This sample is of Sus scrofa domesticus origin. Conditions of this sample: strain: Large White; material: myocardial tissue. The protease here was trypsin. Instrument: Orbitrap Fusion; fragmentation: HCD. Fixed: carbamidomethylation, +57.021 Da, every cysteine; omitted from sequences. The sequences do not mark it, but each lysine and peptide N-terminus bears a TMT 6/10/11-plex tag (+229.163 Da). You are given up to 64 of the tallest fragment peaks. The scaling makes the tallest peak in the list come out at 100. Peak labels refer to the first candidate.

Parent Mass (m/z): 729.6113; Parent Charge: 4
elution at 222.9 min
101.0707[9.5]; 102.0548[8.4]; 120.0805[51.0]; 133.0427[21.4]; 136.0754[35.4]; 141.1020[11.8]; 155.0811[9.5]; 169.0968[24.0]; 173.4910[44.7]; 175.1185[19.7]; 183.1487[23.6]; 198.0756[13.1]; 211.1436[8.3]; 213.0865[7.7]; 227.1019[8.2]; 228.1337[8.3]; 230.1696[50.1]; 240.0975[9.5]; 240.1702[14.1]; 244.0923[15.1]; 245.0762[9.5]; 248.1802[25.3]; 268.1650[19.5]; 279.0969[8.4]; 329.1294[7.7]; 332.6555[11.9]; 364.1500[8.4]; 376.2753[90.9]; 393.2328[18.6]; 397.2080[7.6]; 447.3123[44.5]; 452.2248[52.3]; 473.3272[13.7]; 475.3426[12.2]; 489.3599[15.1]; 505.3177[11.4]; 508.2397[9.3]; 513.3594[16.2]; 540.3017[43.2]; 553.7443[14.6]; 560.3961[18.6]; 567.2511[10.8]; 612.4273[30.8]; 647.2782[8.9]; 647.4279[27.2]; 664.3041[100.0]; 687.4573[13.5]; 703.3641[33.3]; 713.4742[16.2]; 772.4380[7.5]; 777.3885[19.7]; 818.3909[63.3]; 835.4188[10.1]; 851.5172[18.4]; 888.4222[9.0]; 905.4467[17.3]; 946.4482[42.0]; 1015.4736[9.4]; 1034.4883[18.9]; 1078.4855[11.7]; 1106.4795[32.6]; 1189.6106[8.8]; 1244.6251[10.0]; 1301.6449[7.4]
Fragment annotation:
Imm-Q: 101.0707
Imm-E: 102.0548
Imm-F: 120.0805
Imm-C(cam): 133.0427
Imm-Y: 136.0754
internal-PA-CO: 141.1020
internal-GP: 155.0811
internal-PA: 169.0968
y1+: 175.1185
internal-PI-CO: 183.1487
internal-PI: 211.1436
internal-PD: 213.0865
internal-VAG: 228.1337
cleaved tag: 230.1696
internal-DQ: 244.0923
internal-PAV: 268.1650
internal-YD: 279.0969
internal-CPA: 329.1294
y5++: 332.6555
b1+: 393.2328
internal-GPIE: 397.2080
y3+: 452.2248
b2+: 540.3017
y4+: 567.2511
y5-NH3+: 647.2782
y5+: 664.3041
b3+: 703.3641
y6+: 777.3885
b4+: 818.3909
y7-NH3+: 888.4222
y7+: 905.4467
b5+: 946.4482
y8+: 1034.4883
a6+: 1078.4855
b6+: 1106.4795
y10+: 1244.6251
y11+: 1301.6449
Best hit: YFYDQCPAVAGLGPIEQLPDYNR
Probability correct: 0.99
PTMs: only the fixed ones
Monoisotopic mass: 2914.4163 Da
Mass error: -0.1 ppm
Intensity explained: 62%
Bond coverage: 15 of 22
Taxon: Sus scrofa
Stretches of unproven order: P7-L12, P14-I15, Y21-N22